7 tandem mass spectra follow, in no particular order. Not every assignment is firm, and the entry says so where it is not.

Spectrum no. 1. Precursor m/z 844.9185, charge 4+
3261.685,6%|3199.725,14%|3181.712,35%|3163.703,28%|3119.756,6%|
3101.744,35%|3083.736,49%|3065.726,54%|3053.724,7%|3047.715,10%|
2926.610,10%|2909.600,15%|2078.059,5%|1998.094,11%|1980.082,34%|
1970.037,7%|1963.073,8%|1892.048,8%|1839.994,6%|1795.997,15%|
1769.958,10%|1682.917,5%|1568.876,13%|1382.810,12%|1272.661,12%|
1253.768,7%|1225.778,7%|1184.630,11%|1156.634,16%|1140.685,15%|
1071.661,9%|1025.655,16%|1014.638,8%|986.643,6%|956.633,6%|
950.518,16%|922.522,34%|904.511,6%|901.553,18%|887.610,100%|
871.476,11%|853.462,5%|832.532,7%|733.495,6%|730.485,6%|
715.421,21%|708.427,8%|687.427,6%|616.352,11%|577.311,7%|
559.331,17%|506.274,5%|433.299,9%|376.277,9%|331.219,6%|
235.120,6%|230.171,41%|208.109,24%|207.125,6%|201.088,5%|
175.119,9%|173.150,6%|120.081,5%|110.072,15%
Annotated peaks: 376.277 y1+ +K[TMT6plex]; 433.299 y2+ +G; 887.610 y4+ +PK[TMT6plex]; 832.532 b4+; 956.633 y5-H3PO4+; 901.553 b5-H3PO4+; 1014.638 b6-H3PO4+; 1071.661 b7-H3PO4+; 733.495 a3+; 230.171 cleaved tag
Proposed sequence: [TMT6plex]-SSK[TMT6plex]AS[Phospho]LGSLEGEAEAEAS[Phospho]S[Phospho]PK[TMT6plex]GK[TMT6plex] (0.35); [TMT6plex]-SSK[TMT6plex]AS[Phospho]LGS[Phospho]LEGEAEAEASS[Phospho]PK[TMT6plex]GK[TMT6plex] (0.35); [TMT6plex]-SSK[TMT6plex]ASLGS[Phospho]LEGEAEAEAS[Phospho]S[Phospho]PK[TMT6plex]GK[TMT6plex] (0.10)
Measured neutral mass: 3375.645 Da

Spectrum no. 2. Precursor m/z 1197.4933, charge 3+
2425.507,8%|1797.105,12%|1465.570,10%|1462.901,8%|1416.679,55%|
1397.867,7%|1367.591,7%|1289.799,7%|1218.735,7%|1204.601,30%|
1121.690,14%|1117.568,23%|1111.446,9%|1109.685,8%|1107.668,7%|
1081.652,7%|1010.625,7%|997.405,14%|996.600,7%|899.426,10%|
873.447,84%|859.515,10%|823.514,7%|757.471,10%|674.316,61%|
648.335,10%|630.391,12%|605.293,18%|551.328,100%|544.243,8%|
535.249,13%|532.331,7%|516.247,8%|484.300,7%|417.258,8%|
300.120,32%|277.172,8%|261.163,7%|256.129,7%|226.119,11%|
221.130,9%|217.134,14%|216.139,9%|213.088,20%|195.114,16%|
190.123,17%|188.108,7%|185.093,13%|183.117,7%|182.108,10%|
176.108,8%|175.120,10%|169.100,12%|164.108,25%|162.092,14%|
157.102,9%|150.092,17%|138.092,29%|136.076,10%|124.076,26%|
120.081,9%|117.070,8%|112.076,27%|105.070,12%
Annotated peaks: 175.120 y1+ +R; 535.249 y5+; 648.335 y6+ +L; 873.447 y9+ +PGA; 1117.568 y11+ +PF; 1204.601 y12+ +S; 1416.679 y14+ +PD; 605.293 b3+ +[TMT6plex]-TC[Carbamidomethyl]N; 997.405 b6+ +S[Phospho]PQ; 1111.446 b7+ +N; 674.316 b4-H3PO4+; 899.426 b6-H3PO4+; 226.119 internal-PGA; 300.120 internal-PDS; 544.243 internal-PDSPF; 120.081 imm. F
Proposed sequence: [TMT6plex]-TC[Carbamidomethyl]NS[Phospho]PQNS[Phospho]TDS[Phospho]VSDIVPDSPFPGALGSDTR (0.25); [TMT6plex]-TC[Carbamidomethyl]NS[Phospho]PQNS[Phospho]TDSVS[Phospho]DIVPDSPFPGALGSDTR (0.20); [TMT6plex]-TC[Carbamidomethyl]NS[Phospho]PQNS[Phospho]T[Phospho]DSVSDIVPDSPFPGALGSDTR (0.15); [TMT6plex]-TC[Carbamidomethyl]NS[Phospho]PQNSTDS[Phospho]VS[Phospho]DIVPDSPFPGALGSDTR (0.10)
Measured neutral mass: 3589.458 Da

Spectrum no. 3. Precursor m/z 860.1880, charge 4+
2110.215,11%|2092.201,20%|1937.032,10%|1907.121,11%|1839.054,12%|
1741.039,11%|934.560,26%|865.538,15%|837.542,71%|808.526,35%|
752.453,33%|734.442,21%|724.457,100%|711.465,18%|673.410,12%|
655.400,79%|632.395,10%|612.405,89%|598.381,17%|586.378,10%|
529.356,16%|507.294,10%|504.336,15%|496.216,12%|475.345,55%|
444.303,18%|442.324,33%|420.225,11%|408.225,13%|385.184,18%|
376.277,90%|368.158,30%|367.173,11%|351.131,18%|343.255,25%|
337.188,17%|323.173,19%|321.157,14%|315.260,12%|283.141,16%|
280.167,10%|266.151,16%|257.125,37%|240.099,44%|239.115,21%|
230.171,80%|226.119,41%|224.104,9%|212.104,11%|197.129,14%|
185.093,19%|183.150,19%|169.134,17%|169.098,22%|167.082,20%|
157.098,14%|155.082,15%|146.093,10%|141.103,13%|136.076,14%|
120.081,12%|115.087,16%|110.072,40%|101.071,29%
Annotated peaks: no ion series assigned
Proposed sequence: no peptide assigned
Measured neutral mass: 3436.723 Da

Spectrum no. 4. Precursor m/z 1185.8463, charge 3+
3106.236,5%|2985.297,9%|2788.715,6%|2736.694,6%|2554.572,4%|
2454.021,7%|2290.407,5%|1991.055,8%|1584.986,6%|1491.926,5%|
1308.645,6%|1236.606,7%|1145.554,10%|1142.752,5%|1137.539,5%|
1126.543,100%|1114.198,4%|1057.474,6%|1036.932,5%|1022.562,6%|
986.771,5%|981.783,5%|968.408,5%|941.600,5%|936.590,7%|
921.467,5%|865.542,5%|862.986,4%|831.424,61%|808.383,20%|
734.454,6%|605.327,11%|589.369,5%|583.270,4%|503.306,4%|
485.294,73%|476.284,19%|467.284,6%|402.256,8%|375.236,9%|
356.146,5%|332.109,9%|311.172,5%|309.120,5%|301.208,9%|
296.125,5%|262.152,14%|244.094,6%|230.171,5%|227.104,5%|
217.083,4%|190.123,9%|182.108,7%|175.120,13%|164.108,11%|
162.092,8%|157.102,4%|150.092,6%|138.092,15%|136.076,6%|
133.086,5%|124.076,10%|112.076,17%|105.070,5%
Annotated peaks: 175.120 y1+ +R; 262.152 y2+ +S; 375.236 y3+ +L; 476.284 y4+ +T; 605.327 y5+ +E; 831.424 y7+ +PE; 301.208 b1+ +[TMT6plex]-A; 402.256 b2+ +T; 583.270 b3+ +T[Phospho]; 808.383 b5+ +PQ; 921.467 b6+ +L; 1137.539 b8+ +TD; 1236.606 b9+ +V; 1126.543 y10-H3PO4+; 485.294 b3-H3PO4+; 217.083 internal-TD; 227.104 internal-EP; 244.094 internal-DQ; 356.146 internal-EPE; 230.171 cleaved tag
Proposed sequence: [TMT6plex]-ATT[Phospho]PQLTDVS[Phospho]EDLDQQSLPS[Phospho]EPEETLSR (0.50); [TMT6plex]-ATT[Phospho]PQLTDVSEDLDQQS[Phospho]LPS[Phospho]EPEETLSR (0.45)
Taxon: Homo sapiens
Measured neutral mass: 3554.517 Da

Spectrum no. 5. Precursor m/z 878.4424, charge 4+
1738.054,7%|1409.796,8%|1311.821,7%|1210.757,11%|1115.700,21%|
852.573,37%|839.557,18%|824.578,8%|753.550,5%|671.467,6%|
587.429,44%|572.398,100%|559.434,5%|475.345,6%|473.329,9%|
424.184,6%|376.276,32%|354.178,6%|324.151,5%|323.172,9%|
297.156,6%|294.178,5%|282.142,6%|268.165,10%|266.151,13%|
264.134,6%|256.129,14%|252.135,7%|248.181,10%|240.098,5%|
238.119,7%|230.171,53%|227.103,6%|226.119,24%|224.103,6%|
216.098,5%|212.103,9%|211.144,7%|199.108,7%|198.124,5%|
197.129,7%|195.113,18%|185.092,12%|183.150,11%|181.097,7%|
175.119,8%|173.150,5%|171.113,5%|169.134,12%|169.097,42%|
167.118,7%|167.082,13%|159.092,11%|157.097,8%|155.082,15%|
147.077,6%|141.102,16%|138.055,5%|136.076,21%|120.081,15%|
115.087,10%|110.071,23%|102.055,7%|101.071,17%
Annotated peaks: 376.276 y1+ +K[TMT6plex]; 475.345 y2+ +V; 572.398 y3+ +P; 671.467 y4+ +V; 839.557 y6+ +PA; 587.429 b1+ +[TMT6plex]-K[TMT6plex]; 852.573 b4+ +PPA; 1409.796 b9+; 1115.700 b7-H3PO4+; 1311.821 b9-H3PO4+; 559.434 a1+; 824.578 a4+; 266.151 internal-PPA; 268.165 internal-PAV; 101.071 imm. Q; 159.092 imm. W; 230.171 cleaved tag
Proposed sequence: [TMT6plex]-K[TMT6plex]PPAPPS[Phospho]PVQSQS[Phospho]PSTNWS[Phospho]PAVPVK[TMT6plex] (0.30); [TMT6plex]-K[TMT6plex]PPAPPS[Phospho]PVQS[Phospho]QS[Phospho]PSTNWSPAVPVK[TMT6plex] (0.20); [TMT6plex]-K[TMT6plex]PPAPPS[Phospho]PVQS[Phospho]QSPSTNWS[Phospho]PAVPVK[TMT6plex] (0.10); [TMT6plex]-K[TMT6plex]PPAPPS[Phospho]PVQSQS[Phospho]PS[Phospho]TNWSPAVPVK[TMT6plex] (0.05)
Measured neutral mass: 3509.740 Da

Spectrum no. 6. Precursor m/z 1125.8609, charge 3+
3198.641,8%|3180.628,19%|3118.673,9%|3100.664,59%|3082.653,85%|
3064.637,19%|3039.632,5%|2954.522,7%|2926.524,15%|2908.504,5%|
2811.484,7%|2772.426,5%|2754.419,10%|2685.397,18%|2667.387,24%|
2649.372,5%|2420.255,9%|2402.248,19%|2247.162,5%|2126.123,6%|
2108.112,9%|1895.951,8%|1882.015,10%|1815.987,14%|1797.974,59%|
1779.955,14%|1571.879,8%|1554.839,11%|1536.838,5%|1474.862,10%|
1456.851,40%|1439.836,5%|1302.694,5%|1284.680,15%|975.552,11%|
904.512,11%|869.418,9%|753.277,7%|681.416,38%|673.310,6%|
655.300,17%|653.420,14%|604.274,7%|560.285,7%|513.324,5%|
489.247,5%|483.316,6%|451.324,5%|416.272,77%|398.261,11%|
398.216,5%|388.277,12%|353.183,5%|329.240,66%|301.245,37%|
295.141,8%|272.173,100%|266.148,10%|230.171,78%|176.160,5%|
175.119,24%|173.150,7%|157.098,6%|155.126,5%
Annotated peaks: 175.119 y1+ +R; 272.173 y2+ +P; 753.277 y6+; 1554.839 y9+ +K[TMT6plex]SK[TMT6plex]; 1895.951 y12+ +PED; 329.240 b1+ +[TMT6plex]-V; 416.272 b2+ +S; 513.324 b3+ +P; 681.416 b5+ +PA; 398.216 y4-H3PO4+; 655.300 y6-H3PO4+; 1456.851 y9-H3PO4+; 1571.879 y10-H3PO4+; 1797.974 y12-H3PO4+; 398.261 b2-H2O+; 904.512 b8-H3PO4+; 975.552 b9-H3PO4+; 301.245 a1+; 388.277 a2+; 653.420 a5+; 353.183 internal-SPPA; 230.171 cleaved tag
Proposed sequence: [TMT6plex]-VSPPAPGS[Phospho]APET[Phospho]PEDK[TMT6plex]SK[TMT6plex]PC[Carbamidomethyl]GS[Phospho]PR (0.95)
Theoretical neutral mass: 3374.5629 Da
Share of listed intensity explained: 56%
Taxon: Homo sapiens
Measured neutral mass: 3374.561 Da

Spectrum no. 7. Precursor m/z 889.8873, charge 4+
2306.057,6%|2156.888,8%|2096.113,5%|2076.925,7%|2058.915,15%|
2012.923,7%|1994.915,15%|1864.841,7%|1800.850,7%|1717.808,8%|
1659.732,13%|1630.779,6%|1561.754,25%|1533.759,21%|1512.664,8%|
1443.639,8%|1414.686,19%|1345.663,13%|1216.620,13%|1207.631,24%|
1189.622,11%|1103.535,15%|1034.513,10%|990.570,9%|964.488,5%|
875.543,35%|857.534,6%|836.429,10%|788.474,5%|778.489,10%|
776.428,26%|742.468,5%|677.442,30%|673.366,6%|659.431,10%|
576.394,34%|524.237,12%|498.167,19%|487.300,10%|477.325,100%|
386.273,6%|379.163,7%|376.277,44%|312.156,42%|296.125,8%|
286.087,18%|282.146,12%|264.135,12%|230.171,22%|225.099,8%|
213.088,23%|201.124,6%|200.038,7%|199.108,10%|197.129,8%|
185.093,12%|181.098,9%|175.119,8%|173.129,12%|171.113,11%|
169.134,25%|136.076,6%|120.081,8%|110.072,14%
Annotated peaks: 376.277 y1+ +K[TMT6plex]; 477.325 y2+ +T; 576.394 y3+ +V; 677.442 y4+ +T; 778.489 y5+ +T; 875.543 y6+ +P; 990.570 y7+ +D; 386.273 b1+ +[TMT6plex]-R; 776.428 b4+ +QFD; 1034.513 b6+ +EE; 1443.639 b9+ +S[Phospho]LE; 659.431 y4-H2O+; 857.534 y6-H2O+; 1103.535 b7-H3PO4+; 1216.620 b8-H3PO4+; 1345.663 b9-H3PO4+; 1512.664 b10-H3PO4+; 1659.732 b11-H3PO4+; 169.134 internal-PV-CO; 171.113 internal-PT-CO; 173.129 internal-TV-CO; 181.098 internal-PT-H2O; 185.093 internal-PD-CO; 197.129 internal-PV; 199.108 internal-PT; 201.124 internal-TV; 213.088 internal-PD; 312.156 internal-DPV; 524.237 internal-PDPVD; 120.081 imm. F; 230.171 cleaved tag
Proposed sequence: [TMT6plex]-RQFDEES[Phospho]LES[Phospho]FS[Phospho]SM[Oxidation]PDPVDPTTVTK[TMT6plex] (0.45); [TMT6plex]-RQFDEES[Phospho]LES[Phospho]FSS[Phospho]M[Oxidation]PDPVDPTTVTK[TMT6plex] (0.45); [TMT6plex]-RQFDEES[Phospho]LESFS[Phospho]S[Phospho]M[Oxidation]PDPVDPTTVTK[TMT6plex] (0.05)
Taxon: Homo sapiens
Measured neutral mass: 3555.520 Da

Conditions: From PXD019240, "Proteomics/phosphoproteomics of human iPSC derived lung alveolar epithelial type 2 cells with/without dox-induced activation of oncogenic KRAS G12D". Organism: Homo sapiens. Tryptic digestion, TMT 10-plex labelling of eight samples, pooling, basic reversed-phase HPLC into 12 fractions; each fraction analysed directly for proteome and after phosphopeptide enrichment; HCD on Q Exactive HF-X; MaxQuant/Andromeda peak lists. The proteins underwent trypsin digestion. The instrument was Q Exactive HF-X. The peak lists were processed by MaxQuant, which moves fragments of known charge to their 1+ m/z.